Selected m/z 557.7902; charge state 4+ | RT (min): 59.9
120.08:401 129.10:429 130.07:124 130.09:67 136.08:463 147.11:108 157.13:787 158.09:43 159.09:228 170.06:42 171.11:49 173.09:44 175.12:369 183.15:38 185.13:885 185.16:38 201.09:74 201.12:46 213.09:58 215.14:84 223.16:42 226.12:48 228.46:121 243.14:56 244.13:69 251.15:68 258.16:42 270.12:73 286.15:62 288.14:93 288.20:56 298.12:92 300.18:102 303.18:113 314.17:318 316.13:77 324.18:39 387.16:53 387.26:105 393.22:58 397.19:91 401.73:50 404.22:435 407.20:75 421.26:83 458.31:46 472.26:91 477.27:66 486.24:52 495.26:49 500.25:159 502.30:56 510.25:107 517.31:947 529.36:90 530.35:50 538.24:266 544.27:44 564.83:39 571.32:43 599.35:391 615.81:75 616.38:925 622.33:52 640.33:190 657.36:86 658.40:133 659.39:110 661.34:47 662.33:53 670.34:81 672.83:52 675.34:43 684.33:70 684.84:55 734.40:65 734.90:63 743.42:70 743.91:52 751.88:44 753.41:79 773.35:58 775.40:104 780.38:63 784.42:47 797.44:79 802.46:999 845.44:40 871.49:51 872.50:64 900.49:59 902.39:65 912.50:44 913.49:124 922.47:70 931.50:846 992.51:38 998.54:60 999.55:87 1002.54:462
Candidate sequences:
1. RYSMPPLFHTHYVPDIVR [99%]
Molecular formula: C104H154N28O25S
Mass error: -2.0 ppm
Explained intensity: 18%
Bonds covered: 10 of 17
Source protein: Poly(A) RNA polymerase GLD2 (TENT2, Q6PIY7)
Position in protein: 114-131
Neutral mass: 2227.132 Da
Residues whose order the peaks leave open: R1-S3, P6-L7, H9-T10, Y12-V13, D15-V17
Fragment ions: 120.08 [F immonium], 136.08 [Y immonium], 158.09 [y1-NH3], 175.12 [y1], 243.14 [y4-NH3^2], 300.18 [y5^2], 407.20 [b3], 502.30 [y4], 510.25 [a4], 538.24 [b4], 599.35 [y5], 615.81 [b10^2], 675.34 [b11-H2O^2], 684.33 [b11^2], 797.44 [y13^2], 845.44 [b7], 992.51 [b8], 998.54 [y8]
Probable co-eluting peptide: LAEWVLTQR, 2+, precursor 558.31. Ions: 185.13 [b2], 303.18 [y2], 314.17 [b3], 404.22 [y3], 517.31 [y4], 616.38 [y5], 802.46 [y6], 931.50 [y7], 1002.54 [y8]

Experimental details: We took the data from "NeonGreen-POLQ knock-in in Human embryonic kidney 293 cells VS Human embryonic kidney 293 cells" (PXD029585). Source organism: Homo sapiens. Recorded for this sample: strain: HEK-293T; material: nuclear extract; extract: mNeonGreen-Trap immunoprecipitation. enzyme=trypsin. MS instrument: Orbitrap Exploris 480 | fragmentation: HCD.